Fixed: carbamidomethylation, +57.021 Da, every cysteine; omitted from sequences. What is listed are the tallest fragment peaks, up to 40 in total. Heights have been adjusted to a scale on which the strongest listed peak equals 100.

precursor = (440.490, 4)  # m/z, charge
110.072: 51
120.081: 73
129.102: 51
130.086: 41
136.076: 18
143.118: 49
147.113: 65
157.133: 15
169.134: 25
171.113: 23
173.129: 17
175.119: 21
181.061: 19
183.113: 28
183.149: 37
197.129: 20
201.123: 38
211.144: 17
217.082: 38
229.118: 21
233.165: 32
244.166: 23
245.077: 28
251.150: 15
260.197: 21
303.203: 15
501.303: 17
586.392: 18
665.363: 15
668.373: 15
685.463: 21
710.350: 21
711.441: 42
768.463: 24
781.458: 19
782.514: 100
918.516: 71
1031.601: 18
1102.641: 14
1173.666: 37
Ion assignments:
147.113,y1 +K
303.203,y3 +GV
668.373,y6 +DHL
781.458,y7 +L
918.516,y8 +H
1031.601,y9 +L
1102.641,y10 +A
1173.666,y11 +A
229.118,b2 +LD
129.102,y1-H2O
130.086,y1-NH3
201.123,a2
110.072,H immonium
ID: LDEEVAALHLDHLGVK
How sure: 99%
Modifications: none | Chemical formula: C78H127N21O25 | Calculated mass: 1757.9312 Da | Matched intensity: 37% | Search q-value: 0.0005 | Stretches of unproven order: L1-D2, E3-V5, D11-L13, G14-V15

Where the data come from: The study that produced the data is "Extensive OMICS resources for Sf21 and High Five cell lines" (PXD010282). The study covers Spodoptera frugiperda and Trichoplusia ni. The peptides come from proteins digested with trypsin. These are deconvoluted peaks, so an ion of higher charge, the precursor included, can appear at its 1+ m/z.